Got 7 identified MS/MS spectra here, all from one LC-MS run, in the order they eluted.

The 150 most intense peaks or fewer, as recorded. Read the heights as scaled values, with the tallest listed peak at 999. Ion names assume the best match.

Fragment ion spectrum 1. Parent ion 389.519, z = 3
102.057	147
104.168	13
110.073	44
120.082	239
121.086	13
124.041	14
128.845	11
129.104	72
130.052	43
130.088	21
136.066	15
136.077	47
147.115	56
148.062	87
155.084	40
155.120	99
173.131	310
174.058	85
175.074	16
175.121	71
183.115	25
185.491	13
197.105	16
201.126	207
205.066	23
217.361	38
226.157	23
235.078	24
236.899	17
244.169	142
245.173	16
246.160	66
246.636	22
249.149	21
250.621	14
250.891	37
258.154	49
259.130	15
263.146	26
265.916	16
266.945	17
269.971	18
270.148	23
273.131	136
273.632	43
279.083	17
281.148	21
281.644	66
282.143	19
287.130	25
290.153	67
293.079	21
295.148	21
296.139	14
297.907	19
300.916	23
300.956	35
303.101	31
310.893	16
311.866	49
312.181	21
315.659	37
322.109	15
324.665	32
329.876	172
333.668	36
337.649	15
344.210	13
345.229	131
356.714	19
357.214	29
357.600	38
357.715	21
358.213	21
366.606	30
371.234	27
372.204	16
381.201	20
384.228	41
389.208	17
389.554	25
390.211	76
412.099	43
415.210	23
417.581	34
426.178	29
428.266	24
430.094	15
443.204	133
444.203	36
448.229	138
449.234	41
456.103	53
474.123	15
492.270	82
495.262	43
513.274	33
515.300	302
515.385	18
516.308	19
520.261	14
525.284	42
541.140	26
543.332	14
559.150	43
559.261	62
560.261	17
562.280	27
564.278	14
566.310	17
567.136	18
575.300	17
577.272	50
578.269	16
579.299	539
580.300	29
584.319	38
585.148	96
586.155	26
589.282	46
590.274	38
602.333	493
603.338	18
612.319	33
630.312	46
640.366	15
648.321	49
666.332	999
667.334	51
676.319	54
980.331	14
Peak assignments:
m/z 147.115: y1 +K
m/z 244.169: y2 +P
m/z 448.229: y4 +GM(+15.99)
m/z 577.272: y5 +E
m/z 443.204: b4
m/z 590.274: b5 +F
m/z 129.104: y1-H2O
m/z 130.088: y1-NH3
m/z 226.157: y2-H2O
m/z 384.228: y4-CH4SO
m/z 513.274: y5-CH4SO
m/z 559.261: y5-H2O
m/z 197.105: b2-NH3
m/z 426.178: b4-NH3
m/z 287.130: b5-NH3²⁺
m/z 415.210: a4
m/z 562.280: a5
m/z 102.057: immonium E
m/z 120.082: immonium F
m/z 121.086: immonium F+i
m/z 245.173: y2+i
m/z 444.203: b4+i
m/z 449.234: y4+i
m/z 560.261: y5-H2O+i
ID: GRDNFEGM(+15.99)PK - 0.90
Formula: C48H75N15O17S; Monoisotopic mass: 1165.5186 Da; Protein match: Cell shape-determining protein MreB (mreB, A0AB35G1H5); Residues whose order the peaks leave open: G1-N4, G7-M8
Another precursor seems to contribute: ISSM(+15.99)VAR (2+), giving y1 175.121, b2 201.126, y2 246.160, y3 345.229, y4 492.270, y5 579.299, y6 666.332

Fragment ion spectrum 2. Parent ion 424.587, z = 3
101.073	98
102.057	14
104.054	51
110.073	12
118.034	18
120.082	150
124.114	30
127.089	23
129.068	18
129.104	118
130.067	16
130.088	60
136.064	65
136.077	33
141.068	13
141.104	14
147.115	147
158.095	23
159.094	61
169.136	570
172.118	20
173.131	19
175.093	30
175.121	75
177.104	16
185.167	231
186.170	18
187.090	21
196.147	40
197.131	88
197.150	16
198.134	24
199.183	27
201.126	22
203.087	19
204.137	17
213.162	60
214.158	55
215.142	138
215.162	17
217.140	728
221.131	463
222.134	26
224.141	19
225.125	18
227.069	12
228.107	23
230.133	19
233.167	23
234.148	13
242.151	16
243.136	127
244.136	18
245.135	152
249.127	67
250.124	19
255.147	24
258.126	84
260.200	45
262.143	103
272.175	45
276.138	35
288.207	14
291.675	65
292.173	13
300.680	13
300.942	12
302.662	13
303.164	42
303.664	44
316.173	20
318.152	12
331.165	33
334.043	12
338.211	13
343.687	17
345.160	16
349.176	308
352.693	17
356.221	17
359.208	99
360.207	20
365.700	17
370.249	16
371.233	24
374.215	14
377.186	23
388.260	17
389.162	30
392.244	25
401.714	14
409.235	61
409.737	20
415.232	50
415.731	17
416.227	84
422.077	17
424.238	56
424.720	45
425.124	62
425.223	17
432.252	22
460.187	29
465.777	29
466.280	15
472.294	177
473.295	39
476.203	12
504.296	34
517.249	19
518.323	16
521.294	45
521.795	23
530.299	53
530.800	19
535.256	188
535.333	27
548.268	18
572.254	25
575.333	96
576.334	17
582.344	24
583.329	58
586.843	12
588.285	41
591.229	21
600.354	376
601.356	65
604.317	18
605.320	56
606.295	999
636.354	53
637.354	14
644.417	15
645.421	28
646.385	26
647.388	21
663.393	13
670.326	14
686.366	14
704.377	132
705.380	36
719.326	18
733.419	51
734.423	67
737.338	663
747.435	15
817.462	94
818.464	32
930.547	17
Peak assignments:
m/z 175.121: y1 +R
m/z 504.296: y4 +SNK
m/z 575.333: y5 +A
m/z 704.377: y6 +E
m/z 352.693: y6²⁺
m/z 817.462: y7 +I
m/z 409.235: y7²⁺
m/z 930.547: y8 +I
m/z 465.777: y8²⁺
m/z 530.299: y9²⁺ +E
m/z 586.843: y10²⁺ +I
m/z 213.162: b2 +VI
m/z 158.095: y1-NH3
m/z 244.136: y4-NH3²⁺
m/z 686.366: y6-H2O
m/z 343.687: y6-H2O²⁺
m/z 521.294: y9-H2O²⁺
m/z 185.167: a2
m/z 102.057: immonium E
m/z 186.170: a2+i
m/z 409.737: y7²⁺+i
m/z 466.280: y8²⁺+i
m/z 521.795: y9-H2O²⁺+i
m/z 530.800: y9²⁺+i
m/z 576.334: y5+i
m/z 705.380: y6+i
m/z 818.464: y7+i
ID: VIEIIEASNKR - 0.90
Formula: C55H98N16O18; Monoisotopic mass: 1270.7245 Da; Protein match: 23S rRNA (Uracil(1939)-C(5))-methyltransferase RlmD (rlmD, A0AB35FXE6); Residues whose order the peaks leave open: S8-K10
Another precursor seems to contribute: TFQLSPR (2+), giving b2 249.127, y2 272.175, y3 359.208, b3 377.186, y4 472.294, y5 600.354

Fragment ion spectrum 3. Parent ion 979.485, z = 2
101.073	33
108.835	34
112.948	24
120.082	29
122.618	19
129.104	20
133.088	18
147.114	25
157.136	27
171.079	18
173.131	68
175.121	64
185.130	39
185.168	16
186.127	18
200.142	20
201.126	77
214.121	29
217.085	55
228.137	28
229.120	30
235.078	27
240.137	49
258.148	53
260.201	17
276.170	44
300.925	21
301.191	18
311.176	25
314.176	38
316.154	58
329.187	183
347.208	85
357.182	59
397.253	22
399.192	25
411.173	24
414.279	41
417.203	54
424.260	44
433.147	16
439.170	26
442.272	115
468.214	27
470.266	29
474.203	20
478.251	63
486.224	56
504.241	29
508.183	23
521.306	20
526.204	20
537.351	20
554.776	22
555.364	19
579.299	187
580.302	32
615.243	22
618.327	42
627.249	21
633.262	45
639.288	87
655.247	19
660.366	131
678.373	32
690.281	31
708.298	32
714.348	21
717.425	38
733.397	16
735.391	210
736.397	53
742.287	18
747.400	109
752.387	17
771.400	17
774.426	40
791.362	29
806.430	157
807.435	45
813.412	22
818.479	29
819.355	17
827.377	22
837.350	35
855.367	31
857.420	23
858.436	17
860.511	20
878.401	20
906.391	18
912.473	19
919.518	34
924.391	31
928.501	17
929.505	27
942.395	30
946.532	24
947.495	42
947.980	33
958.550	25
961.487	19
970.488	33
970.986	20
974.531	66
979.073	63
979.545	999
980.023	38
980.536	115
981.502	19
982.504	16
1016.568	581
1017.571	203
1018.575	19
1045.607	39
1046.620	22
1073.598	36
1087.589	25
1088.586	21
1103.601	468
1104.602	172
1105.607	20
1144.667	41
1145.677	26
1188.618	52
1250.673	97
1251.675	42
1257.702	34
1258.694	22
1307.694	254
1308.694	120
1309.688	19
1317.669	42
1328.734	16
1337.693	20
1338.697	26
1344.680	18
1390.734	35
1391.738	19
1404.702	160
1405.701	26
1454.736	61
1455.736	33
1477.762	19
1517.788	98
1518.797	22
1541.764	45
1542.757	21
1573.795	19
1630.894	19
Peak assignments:
m/z 175.121: y1 +R
m/z 276.170: y2 +T
m/z 347.208: y3 +A
m/z 478.251: y4 +M
m/z 579.299: y5 +T
m/z 678.373: y6 +V
m/z 735.391: y7 +G
m/z 806.430: y8 +A
m/z 919.518: y9 +L
m/z 1016.568: y10 +P
m/z 1103.601: y11 +S
m/z 1250.673: y12 +F
m/z 1307.694: y13 +G
m/z 1454.736: y14 +M(+15.99)
m/z 1541.764: y15 +S
m/z 201.126: b2 +SL
m/z 316.154: b3 +D
m/z 417.203: b4 +T
m/z 504.241: b5 +S
m/z 708.298: b7 +M(+15.99)G
m/z 855.367: b8 +F
m/z 942.395: b9 +S
m/z 1390.734: y14-CH4SO
m/z 1477.762: y15-CH4SO
m/z 399.192: b4-H2O
m/z 486.224: b5-H2O
m/z 633.262: b6-H2O
m/z 690.281: b7-H2O
m/z 837.350: b8-H2O
m/z 878.401: b9-CH4SO
m/z 924.391: b9-H2O
m/z 173.131: a2
m/z 827.377: a8
m/z 970.488: precursor-H2O²⁺
m/z 157.136: int. LA-CO
m/z 185.130: int. LA
m/z 217.085: int. DT
m/z 228.137: int. AGV
m/z 229.120: int. LD
m/z 235.078: int. SM(+15.99)
m/z 240.137: int. GVT-H2O
m/z 258.148: int. GVT
m/z 329.187: int. AGVT
m/z 439.170: int. SM(+15.99)GF
m/z 120.082: immonium F
m/z 580.302: y5+i
m/z 736.397: y7+i
m/z 807.435: y8+i
m/z 970.986: precursor-H2O²⁺+i
m/z 1017.571: y10+i
m/z 1018.575: y10+2i
m/z 1104.602: y11+i
m/z 1105.607: y11+2i
m/z 1251.675: y12+i
m/z 1308.694: y13+i
m/z 1309.688: y13+2i
m/z 1391.738: y14-CH4SO+i
m/z 1455.736: y14+i
m/z 1542.757: y15+i
ID: SLDTSM(+15.99)GFSPLAGVTMATR - 0.99
Formula: C82H136N22O29S2; Monoisotopic mass: 1956.9285 Da; Residues whose order the peaks leave open: S1-L2

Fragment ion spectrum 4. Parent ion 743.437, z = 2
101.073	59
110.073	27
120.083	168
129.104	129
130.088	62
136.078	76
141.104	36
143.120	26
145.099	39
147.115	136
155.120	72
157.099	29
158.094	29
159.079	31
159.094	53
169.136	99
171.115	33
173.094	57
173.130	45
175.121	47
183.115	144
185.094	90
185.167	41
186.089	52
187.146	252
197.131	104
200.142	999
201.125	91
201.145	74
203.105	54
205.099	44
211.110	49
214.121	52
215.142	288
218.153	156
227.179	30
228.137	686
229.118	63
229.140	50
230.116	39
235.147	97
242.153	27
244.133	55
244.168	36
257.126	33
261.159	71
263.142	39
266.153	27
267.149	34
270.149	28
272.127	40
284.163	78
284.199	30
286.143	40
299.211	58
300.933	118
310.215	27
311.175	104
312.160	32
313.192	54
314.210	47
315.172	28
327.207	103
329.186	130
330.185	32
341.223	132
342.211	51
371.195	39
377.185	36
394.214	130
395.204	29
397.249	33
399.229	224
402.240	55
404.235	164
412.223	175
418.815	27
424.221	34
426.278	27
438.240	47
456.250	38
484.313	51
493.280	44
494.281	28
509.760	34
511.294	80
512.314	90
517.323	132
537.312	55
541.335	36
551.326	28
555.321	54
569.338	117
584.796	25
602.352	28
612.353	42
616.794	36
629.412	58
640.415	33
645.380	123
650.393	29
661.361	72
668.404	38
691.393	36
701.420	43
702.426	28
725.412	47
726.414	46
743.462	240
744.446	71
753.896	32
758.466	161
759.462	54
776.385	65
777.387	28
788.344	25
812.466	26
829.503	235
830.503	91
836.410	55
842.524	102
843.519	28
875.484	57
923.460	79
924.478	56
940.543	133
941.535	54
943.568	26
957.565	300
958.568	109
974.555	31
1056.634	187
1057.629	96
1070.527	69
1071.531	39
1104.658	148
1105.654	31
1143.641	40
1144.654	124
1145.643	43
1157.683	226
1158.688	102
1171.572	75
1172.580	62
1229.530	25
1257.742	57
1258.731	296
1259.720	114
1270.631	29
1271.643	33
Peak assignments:
m/z 147.115: y1 +K
m/z 218.153: y2 +A
m/z 404.235: y3 +W
m/z 517.323: y4 +L
m/z 645.380: y5 +Q
m/z 758.466: y6 +L
m/z 829.503: y7 +A
m/z 957.565: y8 +Q
m/z 1056.634: y9 +V
m/z 1157.683: y10 +T
m/z 1258.731: y11 +T
m/z 228.137: b2 +NL
m/z 329.186: b3 +T
m/z 129.104: y1-H2O
m/z 130.088: y1-NH3
m/z 201.125: y2-NH3
m/z 940.543: y8-NH3
m/z 211.110: b2-NH3
m/z 311.175: b3-H2O
m/z 312.160: b3-NH3
m/z 412.223: b4-H2O
m/z 511.294: b5-H2O
m/z 200.142: a2
m/z 185.094: int. TT-H2O
m/z 187.146: int. LT-CO
m/z 197.131: int. LT-H2O
m/z 203.105: int. TT
m/z 215.142: int. LT
m/z 242.153: int. LQ
m/z 313.192: int. QAL
m/z 426.278: int. ALQL
m/z 101.073: immonium Q
m/z 159.094: immonium W
m/z 201.145: a2+i
m/z 229.140: b2+i
m/z 830.503: y7+i
m/z 958.568: y8+i
m/z 1057.629: y9+i
m/z 1158.688: y10+i
ID: NLTTVQALQLWAK - 0.99
Formula: C68H112N18O19; Monoisotopic mass: 1484.8351 Da; Protein match: D-alanyl-D-alanine carboxypeptidase (KII88_02650, A0AB35FXL3); Residues whose order the peaks leave open: N1-L2

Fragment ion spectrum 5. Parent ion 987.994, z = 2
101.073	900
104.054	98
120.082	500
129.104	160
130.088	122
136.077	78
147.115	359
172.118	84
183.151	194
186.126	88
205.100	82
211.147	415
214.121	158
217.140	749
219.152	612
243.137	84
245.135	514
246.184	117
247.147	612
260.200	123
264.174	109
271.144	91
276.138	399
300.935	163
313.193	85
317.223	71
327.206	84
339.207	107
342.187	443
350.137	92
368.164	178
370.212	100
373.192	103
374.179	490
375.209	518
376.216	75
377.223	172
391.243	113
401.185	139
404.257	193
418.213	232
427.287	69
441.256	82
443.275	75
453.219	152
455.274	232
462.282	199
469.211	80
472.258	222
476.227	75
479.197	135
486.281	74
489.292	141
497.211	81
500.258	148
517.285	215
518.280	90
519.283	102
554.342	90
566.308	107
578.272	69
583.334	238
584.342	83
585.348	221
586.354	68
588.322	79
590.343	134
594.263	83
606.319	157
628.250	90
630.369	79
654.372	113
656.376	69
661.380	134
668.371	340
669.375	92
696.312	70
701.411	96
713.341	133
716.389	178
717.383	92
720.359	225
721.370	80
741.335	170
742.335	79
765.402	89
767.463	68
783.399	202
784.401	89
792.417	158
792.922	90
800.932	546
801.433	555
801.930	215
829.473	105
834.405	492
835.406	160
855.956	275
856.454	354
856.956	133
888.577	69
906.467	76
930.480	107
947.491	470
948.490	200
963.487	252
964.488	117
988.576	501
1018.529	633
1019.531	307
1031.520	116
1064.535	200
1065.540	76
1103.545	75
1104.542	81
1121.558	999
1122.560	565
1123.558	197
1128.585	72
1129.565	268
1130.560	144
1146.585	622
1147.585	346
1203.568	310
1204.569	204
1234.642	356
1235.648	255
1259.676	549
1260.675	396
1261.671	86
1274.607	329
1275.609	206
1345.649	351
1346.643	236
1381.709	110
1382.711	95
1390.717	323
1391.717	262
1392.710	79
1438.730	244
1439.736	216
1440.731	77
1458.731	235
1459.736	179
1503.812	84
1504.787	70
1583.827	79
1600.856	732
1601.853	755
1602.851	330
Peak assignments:
m/z 147.115: y1 +K
m/z 260.200: y2 +I
m/z 391.243: y3 +M
m/z 462.282: y4 +A
m/z 590.343: y5 +Q
m/z 661.380: y6 +A
m/z 792.417: y7 +M
m/z 906.467: y8 +N
m/z 963.487: y9 +G
m/z 1064.535: y10 +T
m/z 1121.558: y11 +G
m/z 1234.642: y12 +I
m/z 1381.709: y13 +F
m/z 1438.730: y14 +G
m/z 245.135: b2 +MI
m/z 374.179: b3 +E
m/z 594.263: b5 +YG
m/z 741.335: b6 +F
m/z 129.104: y1-H2O
m/z 130.088: y1-NH3
m/z 1103.545: y11-H2O
m/z 1104.542: y11-NH3
m/z 217.140: a2
m/z 713.341: a6
m/z 271.144: int. AQA
m/z 350.137: int. EYG
m/z 368.164: int. YGF
m/z 497.211: int. EYGF
m/z 101.073: immonium Q
m/z 104.054: immonium M
m/z 120.082: immonium F
m/z 136.077: immonium Y
m/z 742.335: b6+i
m/z 964.488: y9+i
m/z 1065.540: y10+i
m/z 1122.560: y11+i
m/z 1123.558: y11+2i
m/z 1235.648: y12+i
m/z 1382.711: y13+i
m/z 1439.736: y14+i
m/z 1440.731: y14+2i
ID: MIEYGFIGTGNMAQAMIK - 0.99
Formula: C87H139N21O25S3; Monoisotopic mass: 1973.9413 Da; Protein match: Pyrroline-5-carboxylate reductase (proC, A0AB35G121); Residues whose order the peaks leave open: M1-I2
Another precursor seems to contribute: VFQPLMLQALNNSDSAVK (2+), giving y2 246.184, b2 247.147, y3 317.223, b3 375.209, y4 404.257, b4 472.258, y5 519.283, b5 585.348, y6 606.319, b6 716.389, y7 720.359, b7 829.473, y8 834.405, y9 947.491, y10 1018.529, y11 1146.585, y12 1259.676, y13 1390.717, y15 1600.856

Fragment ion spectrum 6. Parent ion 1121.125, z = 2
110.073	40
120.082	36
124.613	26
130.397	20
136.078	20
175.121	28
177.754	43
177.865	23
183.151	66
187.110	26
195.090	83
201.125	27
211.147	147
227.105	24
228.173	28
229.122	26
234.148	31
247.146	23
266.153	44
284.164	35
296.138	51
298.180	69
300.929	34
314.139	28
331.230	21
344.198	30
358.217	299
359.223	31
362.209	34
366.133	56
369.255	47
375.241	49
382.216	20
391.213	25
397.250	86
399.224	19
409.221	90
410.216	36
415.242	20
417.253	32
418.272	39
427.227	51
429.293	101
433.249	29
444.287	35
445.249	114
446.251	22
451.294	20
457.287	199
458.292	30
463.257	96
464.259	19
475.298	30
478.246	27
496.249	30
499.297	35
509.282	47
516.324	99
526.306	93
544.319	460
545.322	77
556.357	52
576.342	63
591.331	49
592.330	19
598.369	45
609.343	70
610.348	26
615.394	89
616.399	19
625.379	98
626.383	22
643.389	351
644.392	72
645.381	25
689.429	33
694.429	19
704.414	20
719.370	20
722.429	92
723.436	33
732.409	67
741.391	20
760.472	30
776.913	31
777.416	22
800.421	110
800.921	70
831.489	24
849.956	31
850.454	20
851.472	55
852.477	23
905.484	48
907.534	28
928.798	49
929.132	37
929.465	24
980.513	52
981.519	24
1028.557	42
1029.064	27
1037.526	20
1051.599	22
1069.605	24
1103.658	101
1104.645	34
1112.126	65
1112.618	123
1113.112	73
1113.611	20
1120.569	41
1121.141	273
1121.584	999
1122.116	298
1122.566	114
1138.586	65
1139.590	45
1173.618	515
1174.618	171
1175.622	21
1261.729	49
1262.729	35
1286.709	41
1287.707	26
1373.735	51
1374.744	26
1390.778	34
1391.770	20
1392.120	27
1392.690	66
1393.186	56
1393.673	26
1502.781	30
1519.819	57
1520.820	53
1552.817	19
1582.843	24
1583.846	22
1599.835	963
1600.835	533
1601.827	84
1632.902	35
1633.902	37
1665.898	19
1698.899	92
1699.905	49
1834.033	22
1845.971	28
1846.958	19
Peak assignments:
m/z 234.148: y2 +SK
m/z 362.209: y3 +Q
m/z 463.257: y4 +T
m/z 576.342: y5 +L
m/z 689.429: y6 +L
m/z 760.472: y7 +A
m/z 907.534: y8 +F
m/z 1103.658: y10 +PV
m/z 1261.729: y12 +GT
m/z 1390.778: y13 +E
m/z 1519.819: y14 +E
m/z 1632.902: y15 +I
m/z 195.090: b2 +HG
m/z 296.138: b3 +T
m/z 409.221: b4 +I
m/z 609.343: b6 +SL
m/z 722.429: b7 +I
m/z 851.472: b8 +E
m/z 980.513: b9 +E
m/z 1138.586: b11 +GT
m/z 741.391: b14²⁺ +PVF
m/z 1552.817: b15 +A
m/z 776.913: b15²⁺
m/z 1665.898: b16 +L
m/z 344.198: y3-H2O
m/z 445.249: y4-H2O
m/z 1373.735: y13-NH3
m/z 1502.781: y14-NH3
m/z 391.213: b4-H2O
m/z 478.246: b5-H2O
m/z 591.331: b6-H2O
m/z 704.414: b7-H2O
m/z 694.429: a7
m/z 1112.126: precursor-H2O²⁺
m/z 1112.618: precursor-NH3²⁺
m/z 298.180: int. TPV
m/z 415.242: int. PVFA
m/z 110.073: immonium H
m/z 120.082: immonium F
m/z 446.251: y4-H2O+i
m/z 464.259: y4+i
m/z 592.330: b6-H2O+i
m/z 610.348: b6+i
m/z 723.436: b7+i
m/z 777.416: b15²⁺+i
m/z 852.477: b8+i
m/z 981.519: b9+i
m/z 1113.112: precursor-NH3²⁺+i
m/z 1113.611: precursor-NH3²⁺+2i
m/z 1139.590: b11+i
m/z 1262.729: y12+i
m/z 1374.744: y13-NH3+i
m/z 1391.770: y13+i
m/z 1520.820: y14+i
m/z 1633.902: y15+i
ID: HGTISLIEEGTPVFALLTQSK - 0.99
Formula: C101H165N25O32; Monoisotopic mass: 2240.2052 Da; Residues whose order the peaks leave open: H1-G2, S5-L6, G10-T11, P12-V13, S20-K21

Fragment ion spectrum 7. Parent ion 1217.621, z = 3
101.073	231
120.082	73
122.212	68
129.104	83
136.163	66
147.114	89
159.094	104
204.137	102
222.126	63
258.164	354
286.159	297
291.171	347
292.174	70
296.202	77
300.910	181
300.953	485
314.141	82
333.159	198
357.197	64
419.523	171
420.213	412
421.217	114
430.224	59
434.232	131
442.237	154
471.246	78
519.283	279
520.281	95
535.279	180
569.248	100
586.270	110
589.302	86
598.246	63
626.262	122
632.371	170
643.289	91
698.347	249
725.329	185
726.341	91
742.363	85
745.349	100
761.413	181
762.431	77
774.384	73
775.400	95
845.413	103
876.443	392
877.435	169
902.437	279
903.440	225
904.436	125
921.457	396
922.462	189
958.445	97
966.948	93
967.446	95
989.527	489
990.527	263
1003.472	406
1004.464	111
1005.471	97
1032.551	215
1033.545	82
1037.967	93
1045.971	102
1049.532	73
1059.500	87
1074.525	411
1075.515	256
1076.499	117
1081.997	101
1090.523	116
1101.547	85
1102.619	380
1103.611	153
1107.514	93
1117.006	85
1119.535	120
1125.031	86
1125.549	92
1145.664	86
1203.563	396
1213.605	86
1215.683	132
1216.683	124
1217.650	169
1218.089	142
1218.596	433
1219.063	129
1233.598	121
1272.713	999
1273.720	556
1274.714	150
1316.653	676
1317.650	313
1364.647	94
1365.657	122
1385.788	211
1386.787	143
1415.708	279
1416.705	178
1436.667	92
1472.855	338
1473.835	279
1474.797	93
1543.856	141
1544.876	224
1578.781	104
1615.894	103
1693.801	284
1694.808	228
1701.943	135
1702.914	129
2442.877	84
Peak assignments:
m/z 147.114: y1 +K
m/z 204.137: y2 +G
m/z 291.171: y3 +S
m/z 420.213: y4 +E
m/z 519.283: y5 +V
m/z 632.371: y6 +L
m/z 761.413: y7 +E
m/z 876.443: y8 +D
m/z 989.527: y9 +L
m/z 1102.619: y10 +L
m/z 1215.683: y11 +L
m/z 1272.713: y12 +G
m/z 1385.788: y13 +I
m/z 1472.855: y14 +S
m/z 1543.856: y15 +A
m/z 1701.943: y17 +SA
m/z 333.159: b3 +FGQ
m/z 774.384: b7
m/z 921.457: b8 +F
m/z 1119.535: b10 +PT
m/z 1233.598: b11 +N
m/z 1364.647: b12 +M
m/z 129.104: y1-H2O
m/z 1101.547: b10-H2O
m/z 966.948: b18-NH3²⁺
m/z 1045.971: b20-NH3²⁺
m/z 1125.031: b22-NH3²⁺
m/z 442.237: int. PTDK
m/z 589.302: int. PTDKF
m/z 101.073: immonium Q
m/z 120.082: immonium F
m/z 292.174: y3+i
m/z 421.217: y4+i
m/z 520.281: y5+i
m/z 922.462: b8+i
m/z 967.446: b18-NH3²⁺+i
m/z 990.527: y9+i
m/z 1216.683: y11+i
m/z 1273.720: y12+i
m/z 1274.714: y12+2i
m/z 1365.657: b12+i
m/z 1386.787: y13+i
ID: FGQPTDKFPTNMAQNGNTSAASIGLLLDELVESGK - 0.99
Formula: C158H252N42O55S; Monoisotopic mass: 3649.7934 Da; Protein match: Beta-ketoacyl-[acyl-carrier-protein] synthase III (fabH, A0AB35FXL7); Residues whose order the peaks leave open: F1-Q3, P4-K7, P9-T10, A13-T18, S19-A20
Another precursor seems to contribute: WVANDGVDYVLEATGFYTSAEK (2+), giving b2 286.159, b3 357.197, y4 434.232, y5 535.279, b5 586.270, b6 643.289, y6 698.347, b7 742.363, y7 845.413, y8 902.437, y10 1074.525, y11 1203.563, y12 1316.653, y14 1578.781, y15 1693.801

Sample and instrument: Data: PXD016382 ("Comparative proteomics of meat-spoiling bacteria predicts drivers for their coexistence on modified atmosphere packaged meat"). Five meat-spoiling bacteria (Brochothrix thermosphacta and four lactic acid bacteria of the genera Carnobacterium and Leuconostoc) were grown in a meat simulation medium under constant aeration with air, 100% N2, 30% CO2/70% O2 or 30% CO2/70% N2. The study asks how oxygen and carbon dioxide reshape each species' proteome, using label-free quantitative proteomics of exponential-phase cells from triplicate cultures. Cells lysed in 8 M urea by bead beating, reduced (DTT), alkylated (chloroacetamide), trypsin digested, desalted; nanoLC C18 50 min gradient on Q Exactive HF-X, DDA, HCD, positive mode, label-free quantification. The sample: material: bacterial cells; medium: meat simulation medium; time: exponential growth phase. Proteins were digested with trypsin. Fragmentation by HCD; spectra measured on Q Exactive HF-X.